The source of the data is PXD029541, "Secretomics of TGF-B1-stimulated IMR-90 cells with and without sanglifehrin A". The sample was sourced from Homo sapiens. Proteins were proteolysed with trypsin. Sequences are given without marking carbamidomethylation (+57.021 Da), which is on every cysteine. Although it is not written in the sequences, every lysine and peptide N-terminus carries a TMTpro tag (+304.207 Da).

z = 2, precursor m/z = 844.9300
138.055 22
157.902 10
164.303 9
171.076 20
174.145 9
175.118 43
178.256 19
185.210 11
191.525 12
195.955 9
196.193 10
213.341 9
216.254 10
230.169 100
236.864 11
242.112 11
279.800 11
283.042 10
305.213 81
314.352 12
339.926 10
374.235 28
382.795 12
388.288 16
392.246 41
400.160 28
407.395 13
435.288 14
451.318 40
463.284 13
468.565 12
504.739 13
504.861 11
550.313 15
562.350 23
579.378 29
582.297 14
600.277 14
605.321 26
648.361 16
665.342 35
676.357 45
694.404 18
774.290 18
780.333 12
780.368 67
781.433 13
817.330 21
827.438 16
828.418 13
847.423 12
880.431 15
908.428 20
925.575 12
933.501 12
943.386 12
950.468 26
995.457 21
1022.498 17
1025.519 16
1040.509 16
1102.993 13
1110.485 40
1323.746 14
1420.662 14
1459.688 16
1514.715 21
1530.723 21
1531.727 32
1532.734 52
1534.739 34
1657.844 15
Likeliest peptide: SASDDQSDQK
Estimated confidence: confident, 99%
Mass error: -3.3 ppm
Intensity explained: 32%
Backbone bonds with an ion: 9 of 9
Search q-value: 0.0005
Source protein: Prolyl 4-hydroxylase subunit alpha-1 (P4HA1, P13674)
Observed mass: 1687.845 Da
Assigned peaks:
- intact tag, 305.213
- b5, 780.368
- b1, 392.246
- b8, 1110.485
- y1, 451.318
- b4, 665.342
- y2, 579.378
- y2-NH3, 562.350
- b7, 995.457
- b6, 908.428
- y3, 694.404
- a6, 880.431
- b3, 550.313
- a2, 435.288
- y4, 781.433
- b2, 463.284